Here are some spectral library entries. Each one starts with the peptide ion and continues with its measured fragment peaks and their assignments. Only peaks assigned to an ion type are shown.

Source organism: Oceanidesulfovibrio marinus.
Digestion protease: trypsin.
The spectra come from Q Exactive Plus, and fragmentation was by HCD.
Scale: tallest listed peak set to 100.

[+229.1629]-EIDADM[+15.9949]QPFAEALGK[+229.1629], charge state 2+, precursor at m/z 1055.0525
104.053 5 immonium M
120.081 5 immonium F
230.170 27 tag ion
331.216 3 a1+
359.212 10 b1+
376.275 16 y1+
433.296 15 y2+
444.300 4 a2+
472.297 7 b2+
546.382 6 y3+
587.323 26 b3+
617.417 8 y4+
658.359 4 b4+
729.434 6 y5-NH3+
746.459 5 y5+
773.389 19 b5+
817.496 4 y6+
984.481 9 b7-CH4SO+
1023.052 100 precursor-CH4SO++
1046.044 7 precursor-H2O++
1048.479 5 b7+
1061.619 17 y8+
1272.716 5 y10-CH4SO+
1336.710 3 y10+
1458.776 6 y12-CH4SO+
1522.775 4 y12+
Probability: 0.99

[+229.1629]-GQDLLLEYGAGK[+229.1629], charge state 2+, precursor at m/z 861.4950
136.076 14 immonium Y
230.170 100 tag ion
287.191 11 b1+
376.275 50 y1+
415.250 13 b2+
433.297 26 y2+
504.333 12 y3+
530.277 87 b3+
561.355 32 y4+
643.361 25 b4+
724.419 37 y5+
728.449 6 a5+
756.445 37 b5+
835.450 6 y6-H2O+
852.496 20 precursor-H2O++
853.464 30 y6+
869.528 26 b6+
966.545 26 y7+
998.572 29 b7+
1079.633 14 y8+
1161.636 11 b8+
1192.715 30 y9+
1218.657 8 b9+
1289.698 9 b10+
1307.734 4 y10+
Probability: 0.99